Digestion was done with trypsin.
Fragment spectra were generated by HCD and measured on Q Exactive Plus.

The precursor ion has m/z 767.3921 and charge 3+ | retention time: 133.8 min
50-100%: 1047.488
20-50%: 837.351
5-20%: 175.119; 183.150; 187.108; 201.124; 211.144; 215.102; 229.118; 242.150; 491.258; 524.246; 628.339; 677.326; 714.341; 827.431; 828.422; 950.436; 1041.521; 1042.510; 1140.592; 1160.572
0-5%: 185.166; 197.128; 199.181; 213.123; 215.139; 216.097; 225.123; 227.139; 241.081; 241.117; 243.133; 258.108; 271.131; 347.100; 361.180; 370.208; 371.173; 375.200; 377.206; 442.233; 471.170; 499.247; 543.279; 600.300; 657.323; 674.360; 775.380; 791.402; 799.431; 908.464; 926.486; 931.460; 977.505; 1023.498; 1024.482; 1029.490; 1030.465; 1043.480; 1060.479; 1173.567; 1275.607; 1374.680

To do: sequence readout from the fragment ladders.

With m/z 767.3921 and charge 3+, the precursor has a neutral mass of 2299.154 Da.

Starting from water plus a proton (19.018), the y series reads from the C-terminus:
y1 175.119: +156.101 = R
y 491.258: +316.139 = a mass that would fit C(+57.02) + R
y 677.326: +186.068 = a mass that would fit W, or A + D, or E + G
y 837.351: +160.025 = C(+57.02)
y 950.436: +113.085 = L/I
y 1047.488: +97.052 = P
y 1160.572: +113.084 = L/I
What is left from the last y ion to MH+: 1139.59 = a gap, left open

b series from the N-terminal end, starting value H+ (1.007):
b2 242.150: +241.143 = a mass that would fit L/I + Q
b3 370.208: +128.058 = Q
b4 499.247: +129.039 = E
b5 600.300: +101.053 = T
b6 657.323: +57.023 = G
b7 714.341: +57.018 = G
b8 827.431: +113.090 = L/I
b9 926.486: +99.055 = V
b10 1041.521: +115.035 = D
b11 1140.592: +99.071 = V

These steps get as far as [gap 241.143]QETGGLVDVLPLC[+57.0215][gap 186.068][gap 316.139]R, leaving the gaps open. Read L as L or I.

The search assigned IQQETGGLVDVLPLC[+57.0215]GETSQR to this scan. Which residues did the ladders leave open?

241.143 = IQ (calculated 241.143)
186.068 = GE (calculated 186.064)
316.139 = TSQ (calculated 316.138)
Peptide mass: 2299.148 Da (calculated).

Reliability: 99%
Peak labels: 175.12 = y1 | 183.15 = internal LP-CO | 187.11 = internal VD-CO | 211.14 = internal LP | 215.10 = internal VD | 216.10 = internal SQ | 225.12 = b2-NH3 | 242.15 = b2 | 258.11 = internal QE | 347.10 = internal C[+57.0215]GE | 370.21 = b3 | 371.17 = internal PLC[+57.0215] | 491.26 = y4 | 499.25 = b4 | 524.25 = y9²⁺ | 600.30 = b5 | 657.32 = b6 | 677.33 = y6 | 714.34 = b7 | 799.43 = a8 | 827.43 = b8 | 837.35 = y7 | 926.49 = b9 | 950.44 = y8 | 1030.47 = y9-NH3 | 1041.52 = b10 | 1047.49 = y9 | 1140.59 = b11 | 1160.57 = y10